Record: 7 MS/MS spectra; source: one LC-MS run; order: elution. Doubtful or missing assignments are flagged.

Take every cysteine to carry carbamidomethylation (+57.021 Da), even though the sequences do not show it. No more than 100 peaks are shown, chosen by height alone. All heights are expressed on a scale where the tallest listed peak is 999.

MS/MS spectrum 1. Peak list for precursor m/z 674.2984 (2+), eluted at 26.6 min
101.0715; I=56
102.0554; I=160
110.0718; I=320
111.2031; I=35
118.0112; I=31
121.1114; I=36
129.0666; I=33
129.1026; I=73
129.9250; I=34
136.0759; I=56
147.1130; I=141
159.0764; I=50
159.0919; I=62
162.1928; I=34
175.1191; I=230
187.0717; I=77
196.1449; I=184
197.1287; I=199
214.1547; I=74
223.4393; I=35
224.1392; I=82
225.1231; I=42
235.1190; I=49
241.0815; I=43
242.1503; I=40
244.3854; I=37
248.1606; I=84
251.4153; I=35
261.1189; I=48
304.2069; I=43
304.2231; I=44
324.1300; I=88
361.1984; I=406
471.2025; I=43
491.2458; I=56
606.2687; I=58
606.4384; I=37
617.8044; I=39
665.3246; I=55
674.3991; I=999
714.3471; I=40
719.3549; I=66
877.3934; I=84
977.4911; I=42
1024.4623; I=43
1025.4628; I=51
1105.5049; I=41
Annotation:
- y1 +R, 175.1191
- y2 +W, 361.1984
- y6, 877.3934
- y7 +F, 1024.4623
- b2 +AD, 187.0717
- b3 +H, 324.1300
- b4 +F, 471.2025
- a2, 159.0764
- imm(H), 110.0718
- imm(Y), 136.0759
- imm(W), 159.0919
- y7 13C, 1025.4628
First choice: ADHFYHTDWR
Posterior probability: 98%
Calculated mass: 1346.5792 Da | Bonds covered: 5 of 9 | Protein's organism: Homo sapiens | Precursor neutral mass: 1346.582 Da

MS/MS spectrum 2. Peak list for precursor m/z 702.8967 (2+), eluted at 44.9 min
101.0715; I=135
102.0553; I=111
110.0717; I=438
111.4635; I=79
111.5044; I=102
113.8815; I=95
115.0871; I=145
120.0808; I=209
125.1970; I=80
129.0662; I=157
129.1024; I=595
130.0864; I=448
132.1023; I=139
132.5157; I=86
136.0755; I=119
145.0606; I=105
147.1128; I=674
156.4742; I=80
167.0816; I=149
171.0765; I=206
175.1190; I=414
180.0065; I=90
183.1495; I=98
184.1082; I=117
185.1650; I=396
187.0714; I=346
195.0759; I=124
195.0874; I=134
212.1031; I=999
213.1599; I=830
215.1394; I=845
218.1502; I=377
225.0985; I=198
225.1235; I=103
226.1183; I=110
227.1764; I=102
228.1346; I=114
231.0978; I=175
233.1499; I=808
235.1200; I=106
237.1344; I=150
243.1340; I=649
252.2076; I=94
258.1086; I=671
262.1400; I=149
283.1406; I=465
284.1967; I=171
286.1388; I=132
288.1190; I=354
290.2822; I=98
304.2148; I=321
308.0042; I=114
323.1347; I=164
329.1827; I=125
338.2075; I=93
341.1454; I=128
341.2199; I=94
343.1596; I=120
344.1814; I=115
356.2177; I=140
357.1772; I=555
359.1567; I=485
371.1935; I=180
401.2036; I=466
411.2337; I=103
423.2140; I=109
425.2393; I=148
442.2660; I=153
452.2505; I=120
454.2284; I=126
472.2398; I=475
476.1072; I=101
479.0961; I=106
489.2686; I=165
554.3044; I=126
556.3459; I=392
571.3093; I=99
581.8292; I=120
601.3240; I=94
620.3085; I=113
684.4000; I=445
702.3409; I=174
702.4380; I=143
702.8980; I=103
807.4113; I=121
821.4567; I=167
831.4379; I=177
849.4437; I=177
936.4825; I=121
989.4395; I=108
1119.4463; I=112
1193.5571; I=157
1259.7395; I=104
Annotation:
- y1 +K, 147.1128
- y2 +A, 218.1502
- y5 +PIQ, 556.3459
- y7 +GA, 684.4000
- y8 +H, 821.4567
- y8^2, 411.2337
- y9 +D, 936.4825
- y11^2 +LL, 581.8292
- b2 +EI, 243.1340
- b3 +L, 356.2177
- b8, 849.4437
- y1-H2O, 129.1024
- y1-NH3, 130.0864
- y3-NH3, 329.1827
- y4-NH3, 442.2660
- b2-H2O, 225.1235
- b3-H2O, 338.2075
- b8-H2O, 831.4379
- a1, 102.0553
- a2, 215.1394
- prec^2, 702.8980
- internal GAP, 226.1183
- imm(Q), 101.0715
- imm(H), 110.0717
First choice: EILLDHGAPIQAK
Posterior probability: 99%
Calculated mass: 1403.7773 Da | Bonds covered: 8 of 12 | Protein's organism: Homo sapiens | Precursor neutral mass: 1403.779 Da

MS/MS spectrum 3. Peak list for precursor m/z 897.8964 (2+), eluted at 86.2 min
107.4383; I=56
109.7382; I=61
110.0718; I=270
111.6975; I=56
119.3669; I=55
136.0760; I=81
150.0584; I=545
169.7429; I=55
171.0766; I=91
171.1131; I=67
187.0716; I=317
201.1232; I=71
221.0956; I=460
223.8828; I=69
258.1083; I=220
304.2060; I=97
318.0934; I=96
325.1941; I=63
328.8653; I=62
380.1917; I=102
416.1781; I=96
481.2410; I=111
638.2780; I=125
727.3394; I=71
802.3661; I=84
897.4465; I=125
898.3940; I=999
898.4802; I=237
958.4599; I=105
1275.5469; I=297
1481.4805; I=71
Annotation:
- y1 +M, 150.0584
- y2 +A, 221.0956
- b3 +IEH, 380.1917
- b4 +T, 481.2410
- b7 +YTG, 802.3661
- b9 +GV, 958.4599
- b12 +DSD, 1275.5469
- b12^2, 638.2780
- b6-H2O, 727.3394
- internal LG, 171.1131
- internal GE, 187.0716
- internal GEA, 258.1083
- internal DSD, 318.0934
- imm(H), 110.0718
- imm(Y), 136.0760
First choice: IEHTYTGGVDSDLGEAM
Posterior probability: 90%
Calculated mass: 1793.7778 Da | Bonds covered: 7 of 16 | Protein's organism: Homo sapiens | Precursor neutral mass: 1793.778 Da

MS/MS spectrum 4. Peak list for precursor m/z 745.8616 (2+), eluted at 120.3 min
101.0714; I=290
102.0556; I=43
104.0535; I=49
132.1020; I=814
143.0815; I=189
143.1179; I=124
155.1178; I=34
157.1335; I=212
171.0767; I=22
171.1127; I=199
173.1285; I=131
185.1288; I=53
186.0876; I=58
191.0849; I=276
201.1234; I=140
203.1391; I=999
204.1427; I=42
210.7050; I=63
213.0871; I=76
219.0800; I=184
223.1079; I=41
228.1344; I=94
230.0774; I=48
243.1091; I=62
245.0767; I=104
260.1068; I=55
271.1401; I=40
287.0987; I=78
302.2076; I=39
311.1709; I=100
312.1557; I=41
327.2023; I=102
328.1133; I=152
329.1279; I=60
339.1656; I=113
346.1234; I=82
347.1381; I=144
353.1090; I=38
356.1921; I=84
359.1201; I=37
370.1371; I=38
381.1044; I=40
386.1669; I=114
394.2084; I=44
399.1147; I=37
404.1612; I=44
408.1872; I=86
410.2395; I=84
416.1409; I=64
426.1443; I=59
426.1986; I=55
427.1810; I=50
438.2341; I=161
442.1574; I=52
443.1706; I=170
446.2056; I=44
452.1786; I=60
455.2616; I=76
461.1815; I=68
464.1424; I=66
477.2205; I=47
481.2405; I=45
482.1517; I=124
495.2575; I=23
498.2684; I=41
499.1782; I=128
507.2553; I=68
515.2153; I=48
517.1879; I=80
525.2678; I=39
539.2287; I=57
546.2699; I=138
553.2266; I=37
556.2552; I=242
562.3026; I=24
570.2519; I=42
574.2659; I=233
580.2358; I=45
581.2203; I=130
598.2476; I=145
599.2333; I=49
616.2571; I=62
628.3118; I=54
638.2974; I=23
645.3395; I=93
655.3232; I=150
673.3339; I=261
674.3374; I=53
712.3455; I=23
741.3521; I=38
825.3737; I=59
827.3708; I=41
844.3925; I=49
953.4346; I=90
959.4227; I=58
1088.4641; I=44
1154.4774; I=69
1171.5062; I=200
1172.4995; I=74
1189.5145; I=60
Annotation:
- y1 +L, 132.1020
- y2 +A, 203.1391
- y3 +V, 302.2076
- b2 +SM, 219.0800
- b3 +Q, 347.1381
- b4 +G, 404.1612
- b5 +G, 461.1815
- b6 +L, 574.2659
- b7 +V, 673.3339
- b9 +GN, 844.3925
- b10 +D, 959.4227
- b11 +E, 1088.4641
- b12 +T, 1189.5145
- y2-H2O, 185.1288
- b3-H2O, 329.1279
- b5-H2O, 443.1706
- b6-H2O, 556.2552
- b7-H2O, 655.3232
- b8-H2O, 712.3455
- b9-NH3, 827.3708
- b12-H2O, 1171.5062
- a2, 191.0849
- a6, 546.2699
- a7, 645.3395
- internal GL-CO, 143.1179
- internal GL, 171.1127
- internal TV-CO, 173.1285
- internal QG, 186.0876
- internal TV, 201.1234
- internal GGL, 228.1344
- internal ND, 230.0774
- internal QGG, 243.1091
- internal DE, 245.0767
- internal MQ, 260.1068
- internal VGN, 271.1401
- internal GND, 287.0987
- internal GGLV, 327.2023
- internal DET-H2O, 328.1133
- internal DET, 346.1234
- internal QGGL, 356.1921
- internal NDE, 359.1201
- internal VGND, 386.1669
- internal GNDE, 416.1409
- imm(Q), 101.0714
- imm(E), 102.0556
- imm(M), 104.0535
- y2 13C, 204.1427
- b7 13C, 674.3374
- b12-H2O 13C, 1172.4995
First choice: SMQGGLVGNDETVAL
Posterior probability: 99%
Calculated mass: 1489.7083 Da | Bonds covered: 12 of 14 | Precursor neutral mass: 1489.709 Da

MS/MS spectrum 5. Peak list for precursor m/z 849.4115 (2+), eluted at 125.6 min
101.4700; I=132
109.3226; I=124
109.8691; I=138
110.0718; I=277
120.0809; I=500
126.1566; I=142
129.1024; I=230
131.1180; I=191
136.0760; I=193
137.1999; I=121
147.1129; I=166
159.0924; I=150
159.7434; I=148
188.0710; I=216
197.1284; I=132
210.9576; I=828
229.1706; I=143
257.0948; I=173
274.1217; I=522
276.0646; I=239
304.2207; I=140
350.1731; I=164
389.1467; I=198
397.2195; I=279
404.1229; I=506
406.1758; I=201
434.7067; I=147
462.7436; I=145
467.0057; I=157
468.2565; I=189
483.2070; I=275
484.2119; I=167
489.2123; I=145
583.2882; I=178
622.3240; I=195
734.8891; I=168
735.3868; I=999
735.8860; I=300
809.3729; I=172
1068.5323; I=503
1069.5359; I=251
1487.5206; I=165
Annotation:
- y3 +HLQ, 397.2195
- y4 +A, 468.2565
- y5 +D, 583.2882
- y10, 1068.5323
- b2 +IC, 274.1217
- b3 +D, 389.1467
- internal CDQ, 404.1229
- imm(H), 110.0718
- y10 13C, 1069.5359
First choice: ICDQISDAVLDAHLQ
Posterior probability: 90%
Calculated mass: 1696.8090 Da | Bonds covered: 6 of 14 | Protein's organism: Homo sapiens | Precursor neutral mass: 1696.808 Da

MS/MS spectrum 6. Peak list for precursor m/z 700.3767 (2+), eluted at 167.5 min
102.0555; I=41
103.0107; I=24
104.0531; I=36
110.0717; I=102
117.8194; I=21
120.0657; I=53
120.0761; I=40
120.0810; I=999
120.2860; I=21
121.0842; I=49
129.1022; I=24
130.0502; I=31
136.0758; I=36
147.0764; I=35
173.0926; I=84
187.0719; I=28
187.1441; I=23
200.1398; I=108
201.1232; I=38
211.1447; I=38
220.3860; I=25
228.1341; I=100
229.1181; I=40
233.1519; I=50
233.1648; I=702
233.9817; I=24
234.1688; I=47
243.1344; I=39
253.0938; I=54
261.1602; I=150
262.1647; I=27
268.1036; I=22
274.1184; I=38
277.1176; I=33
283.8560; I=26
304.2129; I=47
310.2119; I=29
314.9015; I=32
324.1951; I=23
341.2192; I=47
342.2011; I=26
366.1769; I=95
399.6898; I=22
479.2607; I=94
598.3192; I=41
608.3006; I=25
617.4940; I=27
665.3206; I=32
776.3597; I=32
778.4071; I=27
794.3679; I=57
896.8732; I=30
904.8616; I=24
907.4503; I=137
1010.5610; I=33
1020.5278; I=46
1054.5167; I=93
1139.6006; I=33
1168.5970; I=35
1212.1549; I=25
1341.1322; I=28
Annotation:
- y1 +T, 120.0657
- y2 +L, 233.1519
- y5 +HDL, 598.3192
- y9, 1010.5610
- y10 +E, 1139.6006
- b2 +FL, 261.1602
- b9, 1054.5167
- y1-H2O, 102.0555
- a2, 233.1648
- internal EG, 187.0719
- internal DL-CO, 201.1232
- internal DL, 229.1181
- internal LE, 243.1344
- internal HD, 253.0938
- internal DLL, 342.2011
- internal IHD, 366.1769
- internal LIHD, 479.2607
- imm(H), 110.0717
- imm(F), 120.0810
- imm(F) 13C, 121.0842
- a2 13C, 234.1688
- b2 13C, 262.1647
First choice: FLEGELIHDLLT
Posterior probability: 55%
Precursor neutral mass: 1398.739 Da

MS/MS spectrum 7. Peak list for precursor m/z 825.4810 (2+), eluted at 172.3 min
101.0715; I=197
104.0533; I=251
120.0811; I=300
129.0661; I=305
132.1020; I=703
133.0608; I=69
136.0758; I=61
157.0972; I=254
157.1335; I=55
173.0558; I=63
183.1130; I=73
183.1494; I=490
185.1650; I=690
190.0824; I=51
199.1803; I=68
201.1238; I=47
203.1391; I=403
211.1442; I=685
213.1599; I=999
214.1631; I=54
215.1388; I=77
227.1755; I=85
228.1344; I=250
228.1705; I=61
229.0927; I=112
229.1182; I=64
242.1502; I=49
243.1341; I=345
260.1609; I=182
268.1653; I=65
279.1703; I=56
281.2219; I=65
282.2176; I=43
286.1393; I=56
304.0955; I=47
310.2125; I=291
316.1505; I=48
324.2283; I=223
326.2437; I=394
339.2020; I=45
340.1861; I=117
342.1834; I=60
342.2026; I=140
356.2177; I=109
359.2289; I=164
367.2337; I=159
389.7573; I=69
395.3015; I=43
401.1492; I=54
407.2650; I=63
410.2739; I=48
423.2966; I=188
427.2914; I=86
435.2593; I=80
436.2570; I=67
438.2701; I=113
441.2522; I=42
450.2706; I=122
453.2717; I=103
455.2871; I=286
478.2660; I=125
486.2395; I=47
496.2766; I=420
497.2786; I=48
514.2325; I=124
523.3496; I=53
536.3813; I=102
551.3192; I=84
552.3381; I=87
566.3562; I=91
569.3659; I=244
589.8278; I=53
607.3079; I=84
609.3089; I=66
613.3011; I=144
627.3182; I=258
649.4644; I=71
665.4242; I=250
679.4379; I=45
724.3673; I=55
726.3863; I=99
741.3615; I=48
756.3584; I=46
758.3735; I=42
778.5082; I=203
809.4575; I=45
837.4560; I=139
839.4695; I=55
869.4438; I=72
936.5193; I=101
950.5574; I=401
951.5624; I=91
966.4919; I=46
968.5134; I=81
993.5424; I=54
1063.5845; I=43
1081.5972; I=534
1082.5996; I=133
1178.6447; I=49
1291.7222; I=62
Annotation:
- y1 +L, 132.1020
- y2 +A, 203.1391
- y3 +G, 260.1609
- y4 +V, 359.2289
- y6 +PL, 569.3659
- b2 +VI, 213.1599
- b3 +L, 326.2437
- b4 +E, 455.2871
- b5 +P, 552.3381
- b6 +L, 665.4242
- b7 +I, 778.5082
- b9 +GD, 950.5574
- b10 +M, 1081.5972
- b11 +P, 1178.6447
- b12 +L, 1291.7222
- y3-H2O, 242.1502
- b10-H2O, 1063.5845
- a2, 185.1650
- a4, 427.2914
- internal VGA, 228.1344
- internal IGD, 286.1393
- internal GDM, 304.0955
- internal PLV, 310.2125
- internal PLI, 324.2283
- internal LEP, 340.1861
- internal MPL, 342.1834
- internal ILE, 356.2177
- internal PLVG, 367.2337
- internal GDMP, 401.1492
- internal PLVGA, 438.2701
- internal MPLV, 441.2522
- internal ILEP, 453.2717
- internal PLIGD, 496.2766
- internal PLIGDM, 627.3182
- imm(M), 104.0533
- b2 13C, 214.1631
- internal PLIGD 13C, 497.2786
- b9 13C, 951.5624
- b10 13C, 1082.5996
First choice: VILEPLIGDMPLVGAL
Posterior probability: 99%
Calculated mass: 1648.9474 Da | Bonds covered: 13 of 15 | Protein's organism: Homo sapiens | Precursor neutral mass: 1648.947 Da

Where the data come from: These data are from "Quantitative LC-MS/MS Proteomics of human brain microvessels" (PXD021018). Organism(s): Homo sapiens. Experimental condition: material: brain microvessels; extract: tryptic peptides (FASP). The proteins were cleaved with trypsin. Measured on Q Exactive HF (HCD).